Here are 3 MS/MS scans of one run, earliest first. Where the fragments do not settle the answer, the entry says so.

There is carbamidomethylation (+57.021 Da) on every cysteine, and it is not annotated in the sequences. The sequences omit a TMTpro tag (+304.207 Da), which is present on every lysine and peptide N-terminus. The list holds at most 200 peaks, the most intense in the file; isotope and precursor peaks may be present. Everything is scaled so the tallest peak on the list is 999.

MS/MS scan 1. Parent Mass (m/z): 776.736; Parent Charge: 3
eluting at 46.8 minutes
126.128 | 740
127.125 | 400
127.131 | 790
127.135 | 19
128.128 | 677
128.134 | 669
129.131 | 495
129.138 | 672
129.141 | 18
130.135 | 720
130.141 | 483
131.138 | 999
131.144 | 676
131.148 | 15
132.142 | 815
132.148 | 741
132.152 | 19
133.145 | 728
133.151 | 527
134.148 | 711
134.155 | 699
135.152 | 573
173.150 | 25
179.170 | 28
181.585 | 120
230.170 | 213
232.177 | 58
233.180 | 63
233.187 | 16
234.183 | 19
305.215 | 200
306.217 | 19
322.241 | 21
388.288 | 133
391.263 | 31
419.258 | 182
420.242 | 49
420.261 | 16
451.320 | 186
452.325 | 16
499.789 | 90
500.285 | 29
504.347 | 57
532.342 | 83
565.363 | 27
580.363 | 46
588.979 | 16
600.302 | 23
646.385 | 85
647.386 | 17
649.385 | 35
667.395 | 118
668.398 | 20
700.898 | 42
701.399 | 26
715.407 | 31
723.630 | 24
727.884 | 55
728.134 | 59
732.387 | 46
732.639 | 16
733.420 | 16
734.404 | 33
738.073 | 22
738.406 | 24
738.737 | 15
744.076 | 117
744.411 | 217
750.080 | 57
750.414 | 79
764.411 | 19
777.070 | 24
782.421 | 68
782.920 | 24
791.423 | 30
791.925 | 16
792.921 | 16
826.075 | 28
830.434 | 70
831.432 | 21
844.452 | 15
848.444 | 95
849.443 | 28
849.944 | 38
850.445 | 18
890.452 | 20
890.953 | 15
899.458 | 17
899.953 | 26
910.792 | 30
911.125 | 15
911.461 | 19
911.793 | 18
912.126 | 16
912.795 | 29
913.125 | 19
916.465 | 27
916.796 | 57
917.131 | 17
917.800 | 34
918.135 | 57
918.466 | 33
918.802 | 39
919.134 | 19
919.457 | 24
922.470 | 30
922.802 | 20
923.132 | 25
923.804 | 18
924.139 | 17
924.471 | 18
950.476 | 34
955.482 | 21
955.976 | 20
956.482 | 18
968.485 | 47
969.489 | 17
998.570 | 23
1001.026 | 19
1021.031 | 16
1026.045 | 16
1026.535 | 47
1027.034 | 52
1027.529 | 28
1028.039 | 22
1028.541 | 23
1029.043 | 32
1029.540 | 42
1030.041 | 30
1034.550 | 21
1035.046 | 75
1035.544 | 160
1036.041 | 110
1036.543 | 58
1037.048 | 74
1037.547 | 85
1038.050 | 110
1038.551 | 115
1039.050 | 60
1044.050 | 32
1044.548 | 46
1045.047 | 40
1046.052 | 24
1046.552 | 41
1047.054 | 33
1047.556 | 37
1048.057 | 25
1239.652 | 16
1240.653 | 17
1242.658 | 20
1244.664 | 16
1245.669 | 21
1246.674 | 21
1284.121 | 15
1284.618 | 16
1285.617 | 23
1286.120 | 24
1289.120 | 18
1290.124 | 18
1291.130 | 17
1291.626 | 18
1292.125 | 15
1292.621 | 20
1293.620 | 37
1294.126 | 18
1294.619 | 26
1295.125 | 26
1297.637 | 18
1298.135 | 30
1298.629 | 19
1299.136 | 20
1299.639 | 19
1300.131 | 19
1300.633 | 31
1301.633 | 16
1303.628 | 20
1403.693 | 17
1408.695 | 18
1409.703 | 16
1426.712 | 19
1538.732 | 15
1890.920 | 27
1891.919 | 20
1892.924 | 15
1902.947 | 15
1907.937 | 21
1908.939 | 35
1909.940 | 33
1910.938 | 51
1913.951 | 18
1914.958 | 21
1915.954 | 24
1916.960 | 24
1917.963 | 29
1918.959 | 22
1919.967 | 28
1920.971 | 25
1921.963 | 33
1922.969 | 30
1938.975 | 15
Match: NINS(ph)DKGEDSEK (fairly confident)
Modified residues: phosphorylation on S4
Calculated mass: 2327.1828 Da
Intensity explained: 74%
From protein: HECT-type E3 ubiquitin transferase (PF3D7_0704600, C0H4K6)
Species: Plasmodium falciparum
Neutral mass: 2327.186 Da
Fragment assignments:
126.128,reporter
127.125,reporter
127.131,reporter
127.135,reporter
128.128,reporter
128.134,reporter
129.131,reporter
129.138,reporter
129.141,reporter
130.135,reporter
130.141,reporter
131.138,reporter
131.144,reporter
131.148,reporter
132.142,reporter
132.148,reporter
132.152,reporter
133.145,reporter
133.151,reporter
134.148,reporter
134.155,reporter
135.152,reporter
305.215,whole tag
306.217,whole tag M+1
391.263,a1
419.258,b1
420.261,b1 M+1
451.320,y1
452.325,y1 M+1
504.347,a2
532.342,b2
580.363,y2
646.385,b3
647.386,b3 M+1
649.385,y3-H2O
667.395,y3
668.398,y3 M+1
700.898,y7++
701.399,y7++ M+1
715.407,b4-H3PO4
734.404,internal-DKGE
744.076,precursor-H3PO4+++
744.411,precursor-H3PO4+++ M+1
764.411,y4-H2O
782.421,y4
830.434,b5-H3PO4
831.432,b5-H3PO4 M+1
849.944,y10-H3PO4++
850.445,y10-H3PO4++ M+1
890.452,b11-H3PO4++
890.953,b11-H3PO4++ M+1
950.476,y6-H2O
955.482,y11++
955.976,y11++ M+1
956.482,y11++ M+2
968.485,y6
969.489,y6 M+1

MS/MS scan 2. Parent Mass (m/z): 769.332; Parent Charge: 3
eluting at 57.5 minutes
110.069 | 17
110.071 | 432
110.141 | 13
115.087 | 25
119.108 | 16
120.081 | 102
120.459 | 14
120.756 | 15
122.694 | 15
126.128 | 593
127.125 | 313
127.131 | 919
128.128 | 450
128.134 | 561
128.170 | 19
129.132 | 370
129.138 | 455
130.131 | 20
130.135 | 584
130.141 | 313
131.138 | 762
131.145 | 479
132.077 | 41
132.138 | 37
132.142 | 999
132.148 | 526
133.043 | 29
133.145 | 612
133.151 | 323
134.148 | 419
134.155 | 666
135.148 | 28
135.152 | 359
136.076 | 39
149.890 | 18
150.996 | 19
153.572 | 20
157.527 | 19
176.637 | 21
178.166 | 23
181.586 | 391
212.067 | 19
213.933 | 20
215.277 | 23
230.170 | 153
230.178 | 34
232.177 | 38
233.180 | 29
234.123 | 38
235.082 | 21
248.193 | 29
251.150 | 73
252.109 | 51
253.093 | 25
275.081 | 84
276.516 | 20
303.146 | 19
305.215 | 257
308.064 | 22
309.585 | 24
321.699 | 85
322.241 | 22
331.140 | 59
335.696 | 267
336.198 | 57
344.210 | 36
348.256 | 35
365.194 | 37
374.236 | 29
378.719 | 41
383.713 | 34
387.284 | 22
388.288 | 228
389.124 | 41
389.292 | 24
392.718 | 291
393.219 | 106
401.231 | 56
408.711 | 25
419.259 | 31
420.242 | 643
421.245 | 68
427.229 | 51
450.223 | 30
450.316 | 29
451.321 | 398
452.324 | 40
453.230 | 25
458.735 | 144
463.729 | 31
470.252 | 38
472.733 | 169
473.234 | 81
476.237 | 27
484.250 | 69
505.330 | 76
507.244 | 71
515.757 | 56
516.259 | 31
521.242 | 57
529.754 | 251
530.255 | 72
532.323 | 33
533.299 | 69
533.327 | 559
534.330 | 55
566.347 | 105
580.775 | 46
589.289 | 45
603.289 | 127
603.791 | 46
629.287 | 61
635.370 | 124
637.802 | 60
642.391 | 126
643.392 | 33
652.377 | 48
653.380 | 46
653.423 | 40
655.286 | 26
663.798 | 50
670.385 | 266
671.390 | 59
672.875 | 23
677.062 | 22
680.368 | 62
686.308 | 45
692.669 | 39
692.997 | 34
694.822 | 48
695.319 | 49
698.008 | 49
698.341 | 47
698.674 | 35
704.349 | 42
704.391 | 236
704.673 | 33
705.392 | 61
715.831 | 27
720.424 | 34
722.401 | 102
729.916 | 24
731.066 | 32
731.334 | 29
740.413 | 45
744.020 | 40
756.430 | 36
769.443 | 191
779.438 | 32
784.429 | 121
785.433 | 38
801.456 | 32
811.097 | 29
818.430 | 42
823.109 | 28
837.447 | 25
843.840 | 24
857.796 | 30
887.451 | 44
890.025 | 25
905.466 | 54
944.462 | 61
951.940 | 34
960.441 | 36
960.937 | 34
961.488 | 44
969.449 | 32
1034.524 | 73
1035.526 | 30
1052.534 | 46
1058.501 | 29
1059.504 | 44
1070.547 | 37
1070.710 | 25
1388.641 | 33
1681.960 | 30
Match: DLHNCNFS(ph)NSS(ph)DK (fairly confident); or DLHNCNFS(ph)NS(ph)SDK (doubtful)
Positional isomers that this scan does not fully resolve.
Modified residues: phosphorylation on S8 and phosphorylation on S11
Calculated mass: 2304.9733 Da
Intensity explained: 76%
From protein: carbamoyl-phosphate synthase (ammonia) (PF3D7_1308200, Q8IEN3)
Species: Plasmodium falciparum
Neutral mass: 2304.974 Da
Fragment assignments, taking the likeliest candidate:
110.071,H immonium
120.081,F immonium
126.128,reporter
127.125,reporter
127.131,reporter
128.128,reporter
128.134,reporter
129.132,reporter
129.138,reporter
130.131,reporter
130.135,reporter
130.141,reporter
131.138,reporter
131.145,reporter
132.138,reporter
132.142,reporter
132.148,reporter
133.043,C(cam) immonium
133.145,reporter
133.151,reporter
134.148,reporter
134.155,reporter
135.148,reporter
135.152,reporter
251.150,internal-LH
252.109,internal-HN
275.081,internal-NC
305.215,whole tag
335.696,b3++
336.198,b3++ M+1
365.194,internal-LHN
383.713,b4-H2O++
389.124,internal-NCN
392.718,b4++
393.219,b4++ M+1
420.242,b1
421.245,b1 M+1
451.321,y1
452.324,y1 M+1
463.729,b5-H2O++
472.733,b5++
473.234,b5++ M+1
505.330,a2
521.242,b6-NH3++
529.754,b6++
530.255,b6++ M+1
533.327,b2
534.330,b2 M+1
566.347,y2
603.289,b7++
603.791,b7++ M+1
635.370,y3-H3PO4
637.802,b8-H3PO4++
642.391,a3
643.392,a3 M+1
652.377,b3-H2O
670.385,b3
671.390,b3 M+1
694.822,b9-H3PO4++
695.319,b9-H3PO4++ M+1
722.401,y4-H3PO4
756.430,a4
784.429,b4
785.433,b4 M+1
944.462,b5
1058.501,b6
1388.641,b9-H3PO4

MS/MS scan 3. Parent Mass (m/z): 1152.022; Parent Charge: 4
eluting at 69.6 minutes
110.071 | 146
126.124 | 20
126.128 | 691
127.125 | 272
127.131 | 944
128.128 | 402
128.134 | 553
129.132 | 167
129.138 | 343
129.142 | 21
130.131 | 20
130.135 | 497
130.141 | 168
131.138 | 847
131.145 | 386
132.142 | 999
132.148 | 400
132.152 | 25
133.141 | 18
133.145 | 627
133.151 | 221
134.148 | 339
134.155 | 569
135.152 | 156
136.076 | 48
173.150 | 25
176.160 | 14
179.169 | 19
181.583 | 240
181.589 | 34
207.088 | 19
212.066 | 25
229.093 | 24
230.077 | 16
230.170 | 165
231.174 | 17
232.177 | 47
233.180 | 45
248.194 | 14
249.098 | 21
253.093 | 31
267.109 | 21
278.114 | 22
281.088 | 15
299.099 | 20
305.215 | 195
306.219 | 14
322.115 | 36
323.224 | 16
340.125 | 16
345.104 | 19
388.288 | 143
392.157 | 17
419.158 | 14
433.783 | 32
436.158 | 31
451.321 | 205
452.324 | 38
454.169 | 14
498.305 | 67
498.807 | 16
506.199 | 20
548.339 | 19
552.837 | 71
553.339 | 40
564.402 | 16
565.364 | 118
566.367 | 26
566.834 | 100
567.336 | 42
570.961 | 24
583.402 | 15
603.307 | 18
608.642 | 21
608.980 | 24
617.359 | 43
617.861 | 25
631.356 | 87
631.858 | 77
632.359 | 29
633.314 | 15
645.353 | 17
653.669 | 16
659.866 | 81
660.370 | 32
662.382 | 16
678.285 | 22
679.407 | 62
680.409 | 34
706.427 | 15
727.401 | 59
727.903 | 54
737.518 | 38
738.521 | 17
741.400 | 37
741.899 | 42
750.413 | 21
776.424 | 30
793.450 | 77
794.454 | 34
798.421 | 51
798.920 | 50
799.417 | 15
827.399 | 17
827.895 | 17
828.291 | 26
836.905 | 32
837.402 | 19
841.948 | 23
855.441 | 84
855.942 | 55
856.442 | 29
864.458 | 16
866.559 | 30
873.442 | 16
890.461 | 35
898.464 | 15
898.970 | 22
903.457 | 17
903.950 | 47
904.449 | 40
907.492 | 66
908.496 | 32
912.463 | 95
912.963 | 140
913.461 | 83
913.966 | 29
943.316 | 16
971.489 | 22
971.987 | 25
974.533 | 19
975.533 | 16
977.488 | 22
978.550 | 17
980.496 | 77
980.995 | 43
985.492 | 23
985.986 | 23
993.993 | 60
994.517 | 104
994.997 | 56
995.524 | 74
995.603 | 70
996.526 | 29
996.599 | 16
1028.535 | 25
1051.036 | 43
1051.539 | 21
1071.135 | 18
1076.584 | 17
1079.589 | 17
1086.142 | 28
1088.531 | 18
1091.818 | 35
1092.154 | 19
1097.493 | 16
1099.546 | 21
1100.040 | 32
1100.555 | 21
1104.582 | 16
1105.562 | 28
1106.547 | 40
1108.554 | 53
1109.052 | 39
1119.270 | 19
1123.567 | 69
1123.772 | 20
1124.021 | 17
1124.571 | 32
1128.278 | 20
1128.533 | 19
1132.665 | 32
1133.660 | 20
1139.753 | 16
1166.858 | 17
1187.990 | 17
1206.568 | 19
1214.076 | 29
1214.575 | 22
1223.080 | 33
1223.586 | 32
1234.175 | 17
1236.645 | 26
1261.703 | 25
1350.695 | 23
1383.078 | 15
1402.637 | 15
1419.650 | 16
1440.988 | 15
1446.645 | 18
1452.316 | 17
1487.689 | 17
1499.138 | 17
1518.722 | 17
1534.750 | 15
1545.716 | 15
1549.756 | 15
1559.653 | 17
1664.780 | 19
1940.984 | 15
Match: KEEHEGYNNNYIDNDYNDHS(ph)DNIESNNNNK (leaning); or KEEHEGYNNNYIDNDY(ph)NDHSDNIESNNNNK (doubtful)
Positional isomers that this scan does not fully resolve.
From protein: KHDC4/BBP-like KH-domain type I domain-containing protein (PF3D7_0510100, Q8I403)
Species: Plasmodium falciparum
Neutral mass: 4604.059 Da
Fragment assignments, taking the likeliest candidate:
110.071,H immonium
126.124,reporter
126.128,reporter
127.125,reporter
127.131,reporter
128.128,reporter
128.134,reporter
129.132,reporter
129.138,reporter
129.142,reporter
130.131,reporter
130.135,reporter
130.141,reporter
131.138,reporter
131.145,reporter
132.142,reporter
132.148,reporter
132.152,reporter
133.141,reporter
133.145,reporter
133.151,reporter
134.148,reporter
134.155,reporter
135.152,reporter
136.076,Y immonium
229.093,internal-NN
230.077,internal-DN
249.098,internal-EH-H2O
253.093,internal-DH
267.109,internal-EH
278.114,internal-YN
305.215,whole tag
306.219,whole tag M+1
345.104,internal-DND
392.157,internal-YNN
433.783,b2++
451.321,y1
452.324,y1 M+1
498.305,b3++
498.807,b3++ M+1
506.199,internal-YNNN
548.339,y2-NH3
565.364,y2
566.367,y2 M+1
566.834,b4++
567.336,b4++ M+1
608.642,b10+++
608.980,b10+++ M+1
631.356,b5++
631.858,b5++ M+1
632.359,b5++ M+2
659.866,b6++
660.370,b6++ M+1
662.382,y3-NH3
679.407,y3
680.409,y3 M+1
737.518,b1
738.521,b1 M+1
741.400,b7++
741.899,b7++ M+1
776.424,y4-NH3
793.450,y4
794.454,y4 M+1
798.421,b8++
798.920,b8++ M+1
799.417,b8++ M+2
855.441,b9++
855.942,b9++ M+1
856.442,b9++ M+2
866.559,b2
890.461,y5-NH3
903.457,b10-H2O++
903.950,b10-NH3++
904.449,b10-NH3++ M+1
907.492,y5
908.496,y5 M+1
912.463,b10++
912.963,b10++ M+1
913.461,b10++ M+2
913.966,b10++ M+3
993.993,b11++
994.517,y6
995.524,y6 M+1
995.603,b3
996.526,y6 M+2
996.599,b3 M+1
1099.546,b13-NH3++
1100.040,b13-NH3++ M+1
1105.562,y7-H2O
1106.547,y7-NH3
1123.567,y7
1124.571,y7 M+1
1132.665,b4
1133.660,b4 M+1
1214.076,b15-NH3++
1214.575,b15-NH3++ M+1
1236.645,y8
1261.703,b5
1350.695,y9
1383.078,y20-NH3++
1534.750,y11-H3PO4

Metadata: Biological source: Plasmodium falciparum 3D7. Conditions of this sample: strain: 3D7; material: schizonts; treatment: compound 2 for 2 h then washout for 15 min; extract: phosphopeptides (SMOAC TiO2 and Fe-NTA), high pH reversed-phase fraction; tmt mix: PKG-GFP control, pkg T695A and pkg T695E lines (rapamycin treated), 3 biological x 2 technical replicates; fraction: 4. Cleaved with trypsin. These are HCD spectra acquired on Orbitrap Eclipse.